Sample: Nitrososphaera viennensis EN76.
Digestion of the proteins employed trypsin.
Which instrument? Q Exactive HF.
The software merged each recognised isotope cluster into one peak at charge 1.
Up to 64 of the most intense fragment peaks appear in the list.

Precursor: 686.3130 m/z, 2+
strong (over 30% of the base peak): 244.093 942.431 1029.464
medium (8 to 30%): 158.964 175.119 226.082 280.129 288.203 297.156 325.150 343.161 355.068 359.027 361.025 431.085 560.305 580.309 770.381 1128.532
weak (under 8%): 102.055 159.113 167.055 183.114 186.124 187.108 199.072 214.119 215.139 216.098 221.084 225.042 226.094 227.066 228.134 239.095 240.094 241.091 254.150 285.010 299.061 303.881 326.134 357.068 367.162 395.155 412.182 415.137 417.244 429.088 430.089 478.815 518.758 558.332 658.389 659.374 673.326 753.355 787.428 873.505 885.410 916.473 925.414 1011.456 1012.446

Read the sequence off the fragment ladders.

The neutral mass calculated from the precursor m/z 686.3130 and charge 2+ is 1370.611 Da.

The y ions, taken from the C-terminus, build up from water plus a proton (19.018):
y1 175.119: +156.101 = R
y2 288.203: +113.084 = L/I
y3 417.244: +129.041 = E
y4 580.309: +163.065 = Y
y5 770.381: +190.072 = W(+3.99)
y6 885.410: +115.029 = D
y7 942.431: +57.021 = G
y8 1029.464: +87.033 = S
y9 1128.532: +99.068 = V
The gap from the last y ion to the whole peptide (MH+) is 243.09, which corresponds to perhaps D + Q, or E + N, or G + W (order unknown)

b ions: N-terminus first, starting mass one proton (1.007):
b2 244.093: +243.086 = perhaps D + Q, or E + N, or G + W (order unknown)
b3 343.161: +99.068 = V

These singly charged ions give only part of the sequence: {243.086}VSGDW[Trp->Kynurenin]YELR. Any L could be I.

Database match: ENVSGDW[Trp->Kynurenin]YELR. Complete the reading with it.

243.086 = EN (calculated 243.086)
Total: 1370.610 Da calculated, 1370.611 Da from the precursor.

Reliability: good
Peak identities: y1 175.12; y2 288.20; y3 417.24; y4 580.31; y5 770.38; y6 885.41; y7 942.43; y8 1029.46; y9 1128.53; b2 244.09; b3 343.16; y5-NH3 753.36; y8-H2O 1011.46; b2-H2O 226.08; b2-NH3 227.07; b3-H2O 325.15; b3-NH3 326.13; b4-H2O 412.18; a1 102.06; a2 216.10; int VS-CO 159.11; int NV-CO 186.12; int VS 187.11; int NV 214.12